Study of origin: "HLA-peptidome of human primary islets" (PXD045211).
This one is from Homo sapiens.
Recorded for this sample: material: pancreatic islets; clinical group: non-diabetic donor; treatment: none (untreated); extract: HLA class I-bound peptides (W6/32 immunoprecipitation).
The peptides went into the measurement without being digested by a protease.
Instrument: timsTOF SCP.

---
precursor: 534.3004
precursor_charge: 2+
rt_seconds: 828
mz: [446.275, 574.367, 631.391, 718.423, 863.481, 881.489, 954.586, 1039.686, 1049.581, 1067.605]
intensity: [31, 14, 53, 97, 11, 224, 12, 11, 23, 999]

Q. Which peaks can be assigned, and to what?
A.
y(4) 446.275
y(5) 574.367
y(6) 631.391
y(7) 718.423
y(8) 881.489
y(8)-H2O 863.481

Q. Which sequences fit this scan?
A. SVYSGKGLTR - almost certain, 99%

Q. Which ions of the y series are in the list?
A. y4, y5, y6, y7 and y8.